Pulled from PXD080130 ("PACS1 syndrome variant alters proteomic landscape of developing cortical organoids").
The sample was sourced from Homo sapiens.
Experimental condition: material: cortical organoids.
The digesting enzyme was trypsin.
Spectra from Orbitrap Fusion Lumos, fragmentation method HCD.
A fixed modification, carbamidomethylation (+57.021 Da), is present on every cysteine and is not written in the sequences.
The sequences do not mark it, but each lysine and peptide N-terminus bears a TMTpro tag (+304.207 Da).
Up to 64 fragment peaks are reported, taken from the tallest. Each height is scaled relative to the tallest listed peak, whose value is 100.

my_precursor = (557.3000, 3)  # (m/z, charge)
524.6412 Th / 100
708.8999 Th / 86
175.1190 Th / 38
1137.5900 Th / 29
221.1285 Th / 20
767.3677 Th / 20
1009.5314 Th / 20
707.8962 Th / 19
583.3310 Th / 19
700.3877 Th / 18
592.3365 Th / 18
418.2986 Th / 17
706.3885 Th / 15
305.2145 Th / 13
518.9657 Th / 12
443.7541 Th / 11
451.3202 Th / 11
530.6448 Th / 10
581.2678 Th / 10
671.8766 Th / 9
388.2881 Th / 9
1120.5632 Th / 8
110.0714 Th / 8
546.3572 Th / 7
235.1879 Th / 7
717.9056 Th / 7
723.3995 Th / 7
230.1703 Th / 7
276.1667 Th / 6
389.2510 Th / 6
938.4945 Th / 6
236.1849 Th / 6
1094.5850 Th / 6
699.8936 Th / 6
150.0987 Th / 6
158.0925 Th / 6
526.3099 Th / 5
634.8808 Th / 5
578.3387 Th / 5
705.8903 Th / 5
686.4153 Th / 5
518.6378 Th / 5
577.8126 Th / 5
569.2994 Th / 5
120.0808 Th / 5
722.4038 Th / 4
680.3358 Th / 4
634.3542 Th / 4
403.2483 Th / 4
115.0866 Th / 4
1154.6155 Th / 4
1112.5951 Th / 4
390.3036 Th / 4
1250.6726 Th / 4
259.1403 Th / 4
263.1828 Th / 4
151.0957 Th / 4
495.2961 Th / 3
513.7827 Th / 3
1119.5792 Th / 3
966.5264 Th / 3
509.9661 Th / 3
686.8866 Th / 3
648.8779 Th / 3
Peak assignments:
- 175.1190: y1
- 276.1667: y2
- 389.2510: y3
- 526.3099: y4
- 583.3310: y5
- 443.7541: y7^2
- 418.2986: b1
- 546.3572: b2
- 158.0925: y1-17
- 259.1403: y2-17
- 722.4038: y6-17
- 513.7827: y9-98^2
- 1154.6155: y10-98
- 577.8126: y10-98^2
- 686.4153: b4-98
- 767.3677: b4-17
- 495.2961: b6-98^2
- 592.3365: b8-98^2
- 648.8779: b9-98^2
- 390.3036: a1
- 524.6412: precursor-98^3
- 110.0714: imm H
- 120.0808: imm F
- 305.2145: intact tag
Best match: IQAS[+79.9663]FRGHITR, probability 99%
Modified residues: phosphorylation on S4 | Precursor mass error: -0.2 ppm | Cleavages seen: 8 of 10 | Protein's organism: Homo sapiens | Observed mass: 1668.878 Da | Stretches of unproven order: A3-S4, F5-R6